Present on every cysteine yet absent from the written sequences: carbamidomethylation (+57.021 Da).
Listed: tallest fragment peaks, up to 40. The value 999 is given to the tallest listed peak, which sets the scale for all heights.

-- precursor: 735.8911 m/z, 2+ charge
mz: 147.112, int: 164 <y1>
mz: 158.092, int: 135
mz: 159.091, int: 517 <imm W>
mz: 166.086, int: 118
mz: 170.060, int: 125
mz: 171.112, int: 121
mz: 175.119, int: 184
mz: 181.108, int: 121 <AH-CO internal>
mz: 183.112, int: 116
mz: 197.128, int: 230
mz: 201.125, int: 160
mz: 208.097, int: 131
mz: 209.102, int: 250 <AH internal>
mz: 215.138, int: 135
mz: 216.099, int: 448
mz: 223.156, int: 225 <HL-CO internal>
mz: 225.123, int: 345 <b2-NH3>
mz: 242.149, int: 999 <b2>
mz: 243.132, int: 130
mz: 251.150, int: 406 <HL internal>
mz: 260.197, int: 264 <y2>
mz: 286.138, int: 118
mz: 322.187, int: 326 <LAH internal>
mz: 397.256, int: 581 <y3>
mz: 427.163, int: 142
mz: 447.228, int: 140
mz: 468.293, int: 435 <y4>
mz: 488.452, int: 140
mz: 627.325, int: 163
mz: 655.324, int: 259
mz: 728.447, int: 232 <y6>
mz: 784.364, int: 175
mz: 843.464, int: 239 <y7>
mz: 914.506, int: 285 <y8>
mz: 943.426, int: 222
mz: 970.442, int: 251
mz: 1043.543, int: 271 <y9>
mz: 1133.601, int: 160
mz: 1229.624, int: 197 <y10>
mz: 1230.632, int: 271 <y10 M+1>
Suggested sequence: LQWEADFLAHLK (firm, 99%)
Modified residues: none; Precursor error: +0.6 ppm; Intensity explained: 62%; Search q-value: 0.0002; Source protein: ATP synthase subunit alpha (MMYC01_208904, A0A175VRU2); Residues: 504-515; Neutral mass: 1469.768 Da; Residues whose order the peaks leave open: L1-Q2, F7-L8

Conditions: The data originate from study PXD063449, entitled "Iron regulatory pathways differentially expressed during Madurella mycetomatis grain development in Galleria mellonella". The sample comes from Madurella mycetomatis. Sample conditions: strain: MM55; material: mycelia; treatment: iron limitation; time: 7 days; medium: iron-deplete yeast nitrogen base with glucose and glutamine, pH 6.5; extract: SDS lysate, FASP tryptic digest. The digest was prepared with trypsin. Fragmentation: HCD; instrument: Q Exactive.